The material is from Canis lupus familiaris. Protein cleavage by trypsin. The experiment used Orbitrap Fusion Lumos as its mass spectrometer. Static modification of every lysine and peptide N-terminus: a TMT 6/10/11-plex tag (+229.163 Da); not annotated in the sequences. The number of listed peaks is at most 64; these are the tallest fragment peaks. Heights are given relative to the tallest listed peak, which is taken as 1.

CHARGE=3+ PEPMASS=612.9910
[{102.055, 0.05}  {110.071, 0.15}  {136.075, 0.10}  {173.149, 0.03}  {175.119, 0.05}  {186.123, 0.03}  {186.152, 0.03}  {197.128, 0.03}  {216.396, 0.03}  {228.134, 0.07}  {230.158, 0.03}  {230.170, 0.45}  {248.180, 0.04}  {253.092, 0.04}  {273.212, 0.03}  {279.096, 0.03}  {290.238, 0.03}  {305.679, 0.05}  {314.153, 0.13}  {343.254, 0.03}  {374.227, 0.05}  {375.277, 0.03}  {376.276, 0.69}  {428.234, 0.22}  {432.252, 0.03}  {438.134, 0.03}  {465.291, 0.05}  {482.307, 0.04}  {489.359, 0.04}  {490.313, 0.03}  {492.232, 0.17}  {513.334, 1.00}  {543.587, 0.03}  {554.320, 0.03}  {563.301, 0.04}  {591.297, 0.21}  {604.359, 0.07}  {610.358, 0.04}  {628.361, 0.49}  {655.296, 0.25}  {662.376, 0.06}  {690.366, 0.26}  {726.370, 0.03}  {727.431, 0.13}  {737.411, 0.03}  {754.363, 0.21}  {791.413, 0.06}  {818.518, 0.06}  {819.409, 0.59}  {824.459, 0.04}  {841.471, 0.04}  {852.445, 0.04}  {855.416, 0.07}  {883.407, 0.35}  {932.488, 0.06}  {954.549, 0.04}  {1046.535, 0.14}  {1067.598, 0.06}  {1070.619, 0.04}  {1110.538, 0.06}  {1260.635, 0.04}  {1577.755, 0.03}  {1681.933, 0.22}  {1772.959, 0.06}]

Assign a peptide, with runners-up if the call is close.
M(+15.99)DYVEINVDHK - confident

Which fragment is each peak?
imm E (102.055); imm H (110.071); imm Y (136.075); int. IN (228.134); intact tag (230.170); int. DH (253.092); int. DY (279.096); y3-18^2 (305.679); y1 (376.276); b2-64 (428.234); b2 (492.232); y2 (513.334); b3-64 (591.297); y3 (628.361); b3 (655.296); b4-64 (690.366); a4 (726.370); y4 (727.431); b4 (754.363); b5-64 (819.409); y5 (841.471); a5 (855.416); b5 (883.407); b6-64 (932.488); y6 (954.549); b7-64 (1046.535); b7 (1110.538); b9-64 (1260.635)